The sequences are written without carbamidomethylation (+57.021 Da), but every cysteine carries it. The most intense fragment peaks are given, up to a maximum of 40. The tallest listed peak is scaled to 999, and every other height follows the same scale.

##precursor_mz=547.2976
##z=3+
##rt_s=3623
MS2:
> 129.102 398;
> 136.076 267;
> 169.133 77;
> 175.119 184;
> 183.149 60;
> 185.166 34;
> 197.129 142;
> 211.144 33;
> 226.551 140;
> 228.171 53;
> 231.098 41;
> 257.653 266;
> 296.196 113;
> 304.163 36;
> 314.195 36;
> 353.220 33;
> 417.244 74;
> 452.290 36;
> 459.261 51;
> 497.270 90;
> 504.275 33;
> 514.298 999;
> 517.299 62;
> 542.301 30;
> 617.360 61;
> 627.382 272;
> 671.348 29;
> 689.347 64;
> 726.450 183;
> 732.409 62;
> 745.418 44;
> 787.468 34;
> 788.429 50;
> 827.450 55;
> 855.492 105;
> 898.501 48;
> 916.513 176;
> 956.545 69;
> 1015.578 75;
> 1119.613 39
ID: HIEPALAYQLELSR, probability 90%
Monoisotopic mass: 1638.8730 Da
Share of listed intensity explained: 14%
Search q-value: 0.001
Measured neutral mass: 1638.871 Da
Residues the ladder does not order: H1-A7, E11-S13
Peak assignments: 136.076: imm(Y) | 175.119: y1 | 732.409: b7 | 617.360: y5 | 745.418: y6 | 504.275: y4
Further peaks fit a co-eluting peptide: VKPVVYTEVLPLER (3+, m/z 547.99): 228.171: b2 | 304.163: y2 | 417.244: y3 | 514.298: y4 | 627.382: y5 | 726.450: y6 | 787.468: b7 | 855.492: y7 | 916.513: b8 | 956.545: y8 | 1015.578: b9

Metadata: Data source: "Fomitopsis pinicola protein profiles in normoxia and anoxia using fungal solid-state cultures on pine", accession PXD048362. Material from Fomitopsis pinicola was analysed. Enzyme: trypsin. Measured on Orbitrap Exploris 480.